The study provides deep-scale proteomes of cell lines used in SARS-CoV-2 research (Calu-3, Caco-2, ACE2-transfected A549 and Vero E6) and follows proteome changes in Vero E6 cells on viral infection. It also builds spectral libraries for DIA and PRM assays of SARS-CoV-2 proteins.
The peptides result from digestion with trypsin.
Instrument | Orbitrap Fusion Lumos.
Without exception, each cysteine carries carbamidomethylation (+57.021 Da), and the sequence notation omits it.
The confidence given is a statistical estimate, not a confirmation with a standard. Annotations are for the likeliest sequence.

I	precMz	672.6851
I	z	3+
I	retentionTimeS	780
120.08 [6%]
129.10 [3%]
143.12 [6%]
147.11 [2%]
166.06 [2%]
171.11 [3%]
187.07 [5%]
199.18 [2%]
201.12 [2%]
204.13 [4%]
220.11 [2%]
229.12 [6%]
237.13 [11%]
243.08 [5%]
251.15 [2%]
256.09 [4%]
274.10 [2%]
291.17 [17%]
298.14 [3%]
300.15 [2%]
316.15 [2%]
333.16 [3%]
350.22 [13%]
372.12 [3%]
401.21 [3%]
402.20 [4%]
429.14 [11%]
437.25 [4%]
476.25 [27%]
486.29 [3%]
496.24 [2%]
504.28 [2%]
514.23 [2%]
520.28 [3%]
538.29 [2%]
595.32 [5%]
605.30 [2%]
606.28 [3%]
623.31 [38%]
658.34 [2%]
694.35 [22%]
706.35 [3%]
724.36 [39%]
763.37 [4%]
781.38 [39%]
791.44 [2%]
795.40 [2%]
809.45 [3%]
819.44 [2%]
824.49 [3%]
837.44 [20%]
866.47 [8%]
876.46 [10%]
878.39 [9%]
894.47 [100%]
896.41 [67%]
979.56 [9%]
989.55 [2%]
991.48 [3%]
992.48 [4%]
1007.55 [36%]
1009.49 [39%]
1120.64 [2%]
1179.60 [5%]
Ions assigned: 120.08 is imm F, 129.10 is y1-H2O, 143.12 is internal LG-CO, 147.11 is y1, 171.11 is internal LG, 187.07 is internal GE, 201.12 is internal LS, 204.13 is y2, 229.12 is internal ID, 237.13 is b2, 251.15 is internal HL, 256.09 is internal DSA-H2O, 274.10 is internal DSA, 291.17 is y3, 298.14 is internal IDS-H2O, 300.15 is internal GEL, 316.15 is internal IDS, 333.16 is internal FGQ, 350.22 is b3, 401.21 is y4-H2O, 402.20 is y4-NH3, 437.25 is b4, 476.25 is y5, 504.28 is b10++, 520.28 is b5-H2O, 538.29 is b5, 595.32 is b6, 605.30 is y6-H2O, 606.28 is y6-NH3, 623.31 is y6, 694.35 is y7, 706.35 is b7-H2O, 724.36 is b7, 763.37 is y8-H2O, 781.38 is y8, 809.45 is a8, 819.44 is b8-H2O, 837.44 is b8, 866.47 is a9, 876.46 is b9-H2O, 894.47 is b9, 896.41 is y9, 979.56 is a10, 989.55 is b10-H2O, 991.48 is y10-H2O, 1007.55 is b10, 1009.49 is y10, 1120.64 is b11, 1179.60 is y12
Best match: VHLSTGELGIIDSAFGQSGK [almost certain]
Formula: C88H142N24O30 | Monoisotopic mass: 2015.0324 Da | Mass error: +0.5 ppm | Explained intensity: 92% | Backbone bonds with an ion: 17 of 19